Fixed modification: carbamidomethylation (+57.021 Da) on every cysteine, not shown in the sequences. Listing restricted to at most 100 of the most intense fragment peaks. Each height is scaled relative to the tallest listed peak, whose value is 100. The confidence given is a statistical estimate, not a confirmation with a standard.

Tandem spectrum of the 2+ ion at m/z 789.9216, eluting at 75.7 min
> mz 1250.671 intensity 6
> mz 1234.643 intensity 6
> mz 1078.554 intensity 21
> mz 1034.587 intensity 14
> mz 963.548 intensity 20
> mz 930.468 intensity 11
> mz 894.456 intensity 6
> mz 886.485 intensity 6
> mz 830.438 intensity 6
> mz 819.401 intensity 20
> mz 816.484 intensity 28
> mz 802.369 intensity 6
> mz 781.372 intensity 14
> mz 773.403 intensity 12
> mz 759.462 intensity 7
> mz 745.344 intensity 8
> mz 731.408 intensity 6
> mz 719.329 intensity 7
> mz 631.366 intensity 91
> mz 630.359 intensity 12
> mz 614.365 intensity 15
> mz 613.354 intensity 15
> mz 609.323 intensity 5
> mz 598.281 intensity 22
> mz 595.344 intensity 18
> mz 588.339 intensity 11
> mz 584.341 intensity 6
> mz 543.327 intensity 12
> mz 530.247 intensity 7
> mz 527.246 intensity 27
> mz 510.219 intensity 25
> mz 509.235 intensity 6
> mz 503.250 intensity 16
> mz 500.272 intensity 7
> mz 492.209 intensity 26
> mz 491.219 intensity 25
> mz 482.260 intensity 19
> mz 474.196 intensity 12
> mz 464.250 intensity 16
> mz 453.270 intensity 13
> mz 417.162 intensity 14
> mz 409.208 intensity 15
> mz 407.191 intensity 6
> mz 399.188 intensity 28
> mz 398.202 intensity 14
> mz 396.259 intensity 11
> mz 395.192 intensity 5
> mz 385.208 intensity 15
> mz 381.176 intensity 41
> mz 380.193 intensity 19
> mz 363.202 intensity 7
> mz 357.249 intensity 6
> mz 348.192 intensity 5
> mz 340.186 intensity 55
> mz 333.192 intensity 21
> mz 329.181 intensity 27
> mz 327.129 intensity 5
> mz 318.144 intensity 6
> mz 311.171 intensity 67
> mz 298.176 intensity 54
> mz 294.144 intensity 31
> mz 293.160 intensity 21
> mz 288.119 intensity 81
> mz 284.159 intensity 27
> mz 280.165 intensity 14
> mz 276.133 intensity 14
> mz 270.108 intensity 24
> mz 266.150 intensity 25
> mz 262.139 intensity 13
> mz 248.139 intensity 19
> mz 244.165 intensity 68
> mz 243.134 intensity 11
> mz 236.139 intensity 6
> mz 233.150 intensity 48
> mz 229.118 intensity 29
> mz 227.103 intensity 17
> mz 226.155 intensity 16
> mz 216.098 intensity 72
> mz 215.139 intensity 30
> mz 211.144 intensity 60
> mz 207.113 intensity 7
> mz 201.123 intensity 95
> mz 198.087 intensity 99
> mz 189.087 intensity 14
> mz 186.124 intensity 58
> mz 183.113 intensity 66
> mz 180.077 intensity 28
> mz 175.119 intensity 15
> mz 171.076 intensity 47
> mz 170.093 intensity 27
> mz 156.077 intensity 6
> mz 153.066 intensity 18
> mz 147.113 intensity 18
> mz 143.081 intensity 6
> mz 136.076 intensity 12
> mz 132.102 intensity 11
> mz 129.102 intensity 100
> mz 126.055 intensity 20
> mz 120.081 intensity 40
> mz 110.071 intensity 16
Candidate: QSISEAFGKPLSTTL
Chance of being right: 99%
Could also be: none
Modifications: none | Theoretical neutral mass: 1577.8301 Da | Explained intensity: 38% | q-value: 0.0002 | Protein: Heat shock protein homolog SSE1 (SSE1, P32589) | Species: Saccharomyces cerevisiae | Measured neutral mass: 1577.829 Da
Annotated peaks: 120.081: immonium F, 132.102: y1, 198.087: b2-H2O, 215.139: y2-H2O, 216.098: b2, 233.150: y2, 270.108: internal-SEA-H2O, 276.133: internal-AFG, 280.165: internal-PLS-H2O, 288.119: internal-SEA, 298.176: internal-PLS, 311.171: b3-H2O, 329.181: b3, 333.192: internal-FGK, 396.259: internal-GKPL, 398.202: b4-H2O, 399.188: b4-NH3, 500.272: internal-PLSTT, 527.246: b5-H2O, 598.281: b6-H2O, 613.354: y6-H2O, 631.366: y6, 759.462: y7, 802.369: b8-H2O, 816.484: y8, 930.468: b9-H2O, 963.548: y9, 1034.587: y10, 1250.671: y12

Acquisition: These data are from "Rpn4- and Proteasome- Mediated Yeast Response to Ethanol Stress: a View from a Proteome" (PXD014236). Taxon: Saccharomyces cerevisiae. Recorded for this sample: medium: YPD. The enzyme used for digestion was trypsin. The data come from Q Exactive HF.